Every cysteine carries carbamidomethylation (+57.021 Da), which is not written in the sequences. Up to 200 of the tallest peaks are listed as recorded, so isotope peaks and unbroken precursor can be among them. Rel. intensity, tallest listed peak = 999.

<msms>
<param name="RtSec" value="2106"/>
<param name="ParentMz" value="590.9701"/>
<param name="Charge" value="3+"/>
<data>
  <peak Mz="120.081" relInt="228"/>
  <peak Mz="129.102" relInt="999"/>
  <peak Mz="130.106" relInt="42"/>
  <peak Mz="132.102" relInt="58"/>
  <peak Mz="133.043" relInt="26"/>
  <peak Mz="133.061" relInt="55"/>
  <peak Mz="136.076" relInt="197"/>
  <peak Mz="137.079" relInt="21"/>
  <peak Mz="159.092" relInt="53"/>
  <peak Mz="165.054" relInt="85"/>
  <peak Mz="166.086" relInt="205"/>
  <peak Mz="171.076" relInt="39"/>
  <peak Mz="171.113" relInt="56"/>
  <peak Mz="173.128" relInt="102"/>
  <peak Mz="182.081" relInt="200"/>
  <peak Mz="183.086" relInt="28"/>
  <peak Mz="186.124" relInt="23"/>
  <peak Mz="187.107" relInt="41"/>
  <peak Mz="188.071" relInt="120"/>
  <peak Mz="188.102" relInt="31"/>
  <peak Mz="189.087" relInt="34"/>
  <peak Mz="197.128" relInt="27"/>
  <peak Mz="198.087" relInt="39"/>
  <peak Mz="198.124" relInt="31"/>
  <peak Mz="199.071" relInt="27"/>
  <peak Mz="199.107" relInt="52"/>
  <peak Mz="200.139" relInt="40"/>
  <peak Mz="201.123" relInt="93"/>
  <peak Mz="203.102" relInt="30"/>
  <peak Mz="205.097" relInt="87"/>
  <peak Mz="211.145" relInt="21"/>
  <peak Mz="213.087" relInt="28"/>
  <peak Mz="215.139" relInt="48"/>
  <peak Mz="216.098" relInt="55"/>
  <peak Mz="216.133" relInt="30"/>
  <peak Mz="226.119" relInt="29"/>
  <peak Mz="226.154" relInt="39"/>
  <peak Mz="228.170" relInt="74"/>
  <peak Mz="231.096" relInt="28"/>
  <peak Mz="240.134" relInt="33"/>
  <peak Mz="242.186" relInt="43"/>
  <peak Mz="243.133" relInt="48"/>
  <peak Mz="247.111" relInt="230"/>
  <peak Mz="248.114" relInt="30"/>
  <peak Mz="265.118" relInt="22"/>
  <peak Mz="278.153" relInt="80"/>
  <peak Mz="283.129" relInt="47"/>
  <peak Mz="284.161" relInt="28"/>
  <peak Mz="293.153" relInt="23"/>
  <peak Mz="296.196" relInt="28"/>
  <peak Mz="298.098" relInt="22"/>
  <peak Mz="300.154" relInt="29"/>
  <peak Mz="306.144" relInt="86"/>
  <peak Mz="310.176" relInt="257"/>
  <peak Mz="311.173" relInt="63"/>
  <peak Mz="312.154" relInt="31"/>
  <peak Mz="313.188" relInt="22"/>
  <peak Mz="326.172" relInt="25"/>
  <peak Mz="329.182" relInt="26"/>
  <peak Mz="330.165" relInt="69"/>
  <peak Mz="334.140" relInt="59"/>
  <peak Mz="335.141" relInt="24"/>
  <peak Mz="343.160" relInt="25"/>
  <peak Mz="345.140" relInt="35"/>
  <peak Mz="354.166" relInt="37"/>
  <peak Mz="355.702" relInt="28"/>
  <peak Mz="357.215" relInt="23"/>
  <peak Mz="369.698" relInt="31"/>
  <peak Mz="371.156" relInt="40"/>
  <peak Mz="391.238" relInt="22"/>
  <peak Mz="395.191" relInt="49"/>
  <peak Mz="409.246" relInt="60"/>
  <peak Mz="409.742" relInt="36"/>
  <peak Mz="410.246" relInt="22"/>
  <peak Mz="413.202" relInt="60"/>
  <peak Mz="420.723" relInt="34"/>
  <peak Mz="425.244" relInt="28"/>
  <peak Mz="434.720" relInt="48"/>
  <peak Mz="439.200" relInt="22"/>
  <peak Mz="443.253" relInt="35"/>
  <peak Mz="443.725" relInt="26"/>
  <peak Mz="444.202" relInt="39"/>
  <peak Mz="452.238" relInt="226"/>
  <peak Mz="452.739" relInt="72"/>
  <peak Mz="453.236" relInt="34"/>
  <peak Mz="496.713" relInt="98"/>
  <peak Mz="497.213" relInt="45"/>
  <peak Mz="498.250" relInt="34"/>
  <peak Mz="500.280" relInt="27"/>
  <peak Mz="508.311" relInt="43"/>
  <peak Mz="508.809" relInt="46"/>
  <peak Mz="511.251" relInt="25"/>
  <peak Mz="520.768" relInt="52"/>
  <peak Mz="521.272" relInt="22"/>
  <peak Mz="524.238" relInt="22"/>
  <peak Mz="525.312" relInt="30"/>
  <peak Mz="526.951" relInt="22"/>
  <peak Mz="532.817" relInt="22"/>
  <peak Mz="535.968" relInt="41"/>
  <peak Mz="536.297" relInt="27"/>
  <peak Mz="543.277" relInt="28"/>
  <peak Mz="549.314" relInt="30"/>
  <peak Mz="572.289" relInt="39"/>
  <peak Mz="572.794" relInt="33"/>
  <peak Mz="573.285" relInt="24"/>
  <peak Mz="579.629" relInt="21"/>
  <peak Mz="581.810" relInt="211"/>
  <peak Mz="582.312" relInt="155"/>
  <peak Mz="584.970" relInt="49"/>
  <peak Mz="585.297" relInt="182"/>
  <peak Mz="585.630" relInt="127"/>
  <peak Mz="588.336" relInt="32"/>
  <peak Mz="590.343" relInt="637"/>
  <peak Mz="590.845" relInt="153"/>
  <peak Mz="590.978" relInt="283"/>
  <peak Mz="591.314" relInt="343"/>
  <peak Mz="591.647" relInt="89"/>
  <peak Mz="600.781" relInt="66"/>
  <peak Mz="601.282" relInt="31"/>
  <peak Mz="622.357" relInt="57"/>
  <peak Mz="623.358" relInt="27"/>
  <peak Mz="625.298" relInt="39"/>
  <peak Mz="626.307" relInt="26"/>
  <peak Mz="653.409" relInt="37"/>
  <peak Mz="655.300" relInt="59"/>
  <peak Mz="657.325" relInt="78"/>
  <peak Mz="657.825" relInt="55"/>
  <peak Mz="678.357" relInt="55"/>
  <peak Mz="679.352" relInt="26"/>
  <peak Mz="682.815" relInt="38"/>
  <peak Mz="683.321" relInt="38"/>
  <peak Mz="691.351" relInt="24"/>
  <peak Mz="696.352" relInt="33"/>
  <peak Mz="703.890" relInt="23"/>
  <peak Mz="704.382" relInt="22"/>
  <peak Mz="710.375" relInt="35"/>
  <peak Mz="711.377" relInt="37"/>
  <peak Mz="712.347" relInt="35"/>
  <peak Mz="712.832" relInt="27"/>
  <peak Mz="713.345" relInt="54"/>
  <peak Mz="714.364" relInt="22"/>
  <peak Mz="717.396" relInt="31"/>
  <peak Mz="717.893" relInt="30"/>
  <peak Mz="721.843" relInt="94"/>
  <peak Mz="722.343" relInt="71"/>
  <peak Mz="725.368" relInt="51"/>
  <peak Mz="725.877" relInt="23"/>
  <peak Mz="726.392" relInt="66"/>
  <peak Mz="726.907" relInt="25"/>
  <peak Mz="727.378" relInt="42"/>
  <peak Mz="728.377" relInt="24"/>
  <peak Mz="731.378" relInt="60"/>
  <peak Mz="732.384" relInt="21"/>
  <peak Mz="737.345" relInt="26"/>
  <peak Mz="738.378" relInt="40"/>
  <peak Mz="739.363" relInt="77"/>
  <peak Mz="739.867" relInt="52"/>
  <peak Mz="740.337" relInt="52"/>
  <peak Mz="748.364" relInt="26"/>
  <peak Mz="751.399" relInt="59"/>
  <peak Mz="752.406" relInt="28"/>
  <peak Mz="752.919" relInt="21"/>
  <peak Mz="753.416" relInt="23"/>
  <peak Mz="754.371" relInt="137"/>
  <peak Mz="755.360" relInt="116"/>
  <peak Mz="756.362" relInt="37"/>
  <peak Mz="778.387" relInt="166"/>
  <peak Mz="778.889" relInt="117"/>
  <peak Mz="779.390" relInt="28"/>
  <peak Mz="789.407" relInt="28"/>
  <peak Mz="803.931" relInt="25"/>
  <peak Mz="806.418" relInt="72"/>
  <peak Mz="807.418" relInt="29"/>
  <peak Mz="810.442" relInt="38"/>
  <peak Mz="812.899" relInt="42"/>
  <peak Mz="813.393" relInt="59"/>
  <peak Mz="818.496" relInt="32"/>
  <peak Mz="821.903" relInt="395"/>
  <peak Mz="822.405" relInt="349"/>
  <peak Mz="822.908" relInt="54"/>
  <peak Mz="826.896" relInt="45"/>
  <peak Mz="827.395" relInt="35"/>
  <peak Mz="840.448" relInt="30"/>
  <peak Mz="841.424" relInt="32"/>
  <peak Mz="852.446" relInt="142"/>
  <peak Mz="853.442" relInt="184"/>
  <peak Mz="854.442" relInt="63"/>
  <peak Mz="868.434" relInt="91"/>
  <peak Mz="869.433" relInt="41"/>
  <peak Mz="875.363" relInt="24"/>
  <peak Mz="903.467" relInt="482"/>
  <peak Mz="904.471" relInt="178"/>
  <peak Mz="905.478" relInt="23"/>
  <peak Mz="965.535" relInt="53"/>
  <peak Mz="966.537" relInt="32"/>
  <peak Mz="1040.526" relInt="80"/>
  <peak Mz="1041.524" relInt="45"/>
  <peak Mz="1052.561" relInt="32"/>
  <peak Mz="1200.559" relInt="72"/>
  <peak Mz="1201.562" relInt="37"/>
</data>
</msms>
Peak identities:
903.467 y_7
821.903 y_13++
822.405 y_13++ iso1
120.081 immonium F
452.238 y_7++
166.086 y_1
585.297 p-NH3+++
904.471 y_7 iso1
778.387 y_12++
585.630 p-NH3+++ iso1
778.889 y_12++ iso1
721.843 y_11++
868.434 b_7
1040.526 y_8
657.325 y_10++
1200.559 y_9
806.418 y_6
452.739 y_7++ iso1
722.343 y_11++ iso1
330.165 internal SLE
600.781 y_9++
731.378 b_6
813.393 y_13-NH3++
678.357 y_5
657.825 y_10++ iso1
822.908 y_13++ iso2
199.107 b_2-NH3
520.768 y_8++
584.970 p-H2O+++
434.720 b_7++
1041.524 y_8 iso1
812.899 y_13-H2O++
869.433 b_7 iso1
1201.562 y_9 iso1
443.253 internal SLEI
453.236 y_7++ iso2
198.124 b_2-H2O
601.282 y_9++ iso1
312.154 internal SLE-H2O
549.314 y_4
216.133 b_2
807.418 y_6 iso1
779.390 y_12++ iso2
443.725 y_7-NH3++
133.043 immonium C(cam)
905.478 y_7 iso2
521.272 y_8++ iso1
732.384 b_6 iso1
Call: KSLEICHPQERNIF
ID confidence: very high
Mods: only the fixed ones; Theoretical neutral mass: 1769.8883 Da; Share of listed intensity explained: 32%; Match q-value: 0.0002; From protein: Acyl-coenzyme A thioesterase 9, mitochondrial (ACOT9, Q9Y305); Organism: Homo sapiens; Neutral mass: 1769.888 Da; Residues the ladder does not order: R11-I13

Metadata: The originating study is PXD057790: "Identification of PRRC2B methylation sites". The sample material stems from Homo sapiens. Sample conditions: strain: HEK 293T; extract: chymotrypsin digest. Enzyme: chymotrypsin. Measured on Q Exactive (HCD).